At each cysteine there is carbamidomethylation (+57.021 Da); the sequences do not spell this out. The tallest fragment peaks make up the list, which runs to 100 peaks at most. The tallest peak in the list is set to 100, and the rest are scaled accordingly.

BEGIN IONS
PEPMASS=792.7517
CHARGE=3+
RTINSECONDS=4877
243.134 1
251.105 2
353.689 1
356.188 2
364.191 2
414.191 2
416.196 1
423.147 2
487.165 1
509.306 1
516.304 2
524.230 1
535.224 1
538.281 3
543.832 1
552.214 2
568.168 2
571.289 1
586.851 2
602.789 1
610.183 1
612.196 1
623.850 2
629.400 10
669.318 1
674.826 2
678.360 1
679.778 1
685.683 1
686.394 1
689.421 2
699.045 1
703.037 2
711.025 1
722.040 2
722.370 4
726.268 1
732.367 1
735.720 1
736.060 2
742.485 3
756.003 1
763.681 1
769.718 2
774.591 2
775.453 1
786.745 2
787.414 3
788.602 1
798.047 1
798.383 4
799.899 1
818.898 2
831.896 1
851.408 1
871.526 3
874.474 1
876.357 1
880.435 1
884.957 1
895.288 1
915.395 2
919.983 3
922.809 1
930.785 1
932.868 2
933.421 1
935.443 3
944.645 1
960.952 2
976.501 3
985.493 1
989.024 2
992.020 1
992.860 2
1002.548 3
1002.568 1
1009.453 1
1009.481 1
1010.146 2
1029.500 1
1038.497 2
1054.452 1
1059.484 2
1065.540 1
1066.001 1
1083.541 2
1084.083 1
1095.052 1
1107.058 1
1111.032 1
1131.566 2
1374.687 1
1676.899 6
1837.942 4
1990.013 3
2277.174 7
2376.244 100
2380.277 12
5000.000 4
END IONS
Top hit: VIGMHYFSPVDKMELLEIVR 90%
Modifications: none | Chemical formula: C109H174N26O29S2 | Precursor mass error: -2.0 ppm | Matched intensity: 48% | Bonds covered: 9 of 19 | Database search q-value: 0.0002 | Observed mass: 2375.233 Da
Identified fragments: 538.281 is b5; 629.400 is y5; 722.040 is y18^3; 722.370 is y18^3 iso1; 742.485 is y6; 786.745 is prec-H2O^3; 871.526 is y7; 919.983 is y15^2; 935.443 is b8; 1002.568 is y8; 1131.566 is b10; 1374.687 is b12; 2277.174 is y19; 2376.244 is prec

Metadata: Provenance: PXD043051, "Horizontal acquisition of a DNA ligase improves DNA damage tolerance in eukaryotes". The origin of the sample is Adineta vaga. Recorded for this sample: material: whole animal soluble protein extract. Proteins were proteolysed with trypsin. Measurements were performed with timsTOF Pro as the instrument.